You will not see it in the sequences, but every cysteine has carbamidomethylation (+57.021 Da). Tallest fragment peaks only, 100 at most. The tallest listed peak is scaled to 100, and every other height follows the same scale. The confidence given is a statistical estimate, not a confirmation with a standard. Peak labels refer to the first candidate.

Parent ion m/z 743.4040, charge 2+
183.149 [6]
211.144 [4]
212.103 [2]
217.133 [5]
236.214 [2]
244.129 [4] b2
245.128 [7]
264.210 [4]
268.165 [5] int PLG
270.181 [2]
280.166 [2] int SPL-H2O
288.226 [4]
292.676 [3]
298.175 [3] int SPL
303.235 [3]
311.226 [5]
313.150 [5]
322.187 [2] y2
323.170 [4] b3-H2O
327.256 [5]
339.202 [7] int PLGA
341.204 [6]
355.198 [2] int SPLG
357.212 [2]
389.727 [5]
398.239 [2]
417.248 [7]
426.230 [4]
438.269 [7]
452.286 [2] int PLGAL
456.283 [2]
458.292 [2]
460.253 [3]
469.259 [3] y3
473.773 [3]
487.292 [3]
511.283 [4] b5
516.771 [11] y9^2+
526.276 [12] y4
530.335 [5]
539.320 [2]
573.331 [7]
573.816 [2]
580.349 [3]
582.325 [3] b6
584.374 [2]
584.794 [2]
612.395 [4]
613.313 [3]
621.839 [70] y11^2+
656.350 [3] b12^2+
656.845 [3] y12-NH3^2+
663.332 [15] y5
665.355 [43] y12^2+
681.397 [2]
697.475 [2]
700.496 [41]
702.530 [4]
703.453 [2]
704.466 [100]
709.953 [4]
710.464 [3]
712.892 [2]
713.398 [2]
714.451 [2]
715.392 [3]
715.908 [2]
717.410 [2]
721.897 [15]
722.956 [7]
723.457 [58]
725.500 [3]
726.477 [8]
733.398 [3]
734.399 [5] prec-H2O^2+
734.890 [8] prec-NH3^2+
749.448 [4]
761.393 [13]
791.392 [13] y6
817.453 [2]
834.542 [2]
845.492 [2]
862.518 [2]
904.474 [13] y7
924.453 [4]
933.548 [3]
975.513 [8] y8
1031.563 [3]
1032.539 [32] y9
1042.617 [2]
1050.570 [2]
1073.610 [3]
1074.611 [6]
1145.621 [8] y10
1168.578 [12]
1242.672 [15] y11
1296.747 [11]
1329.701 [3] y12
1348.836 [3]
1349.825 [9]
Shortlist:
  (+43.01)-ISPLGALQHGFFR (0.99)
Theoretical neutral mass: 1484.7888 Da | Mass error: +3.1 ppm | Explained intensity: 38% | Bond coverage: 12 of 12 | From protein: Dual specificity tyrosine-phosphorylation-regulated kinase 1B (DYRK1B, Q9Y463) | Position in protein: 420-432 | Species: Homo sapiens | Residues the ladder does not order: none

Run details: Origin (species): Homo sapiens. Conditions of this sample: strain: BT-474; material: cultured breast cancer cells; extract: full proteome, hydrophilic strong anion exchange fractionation; fraction: 3. Enzyme: trypsin. How were the ions fragmented? By HCD.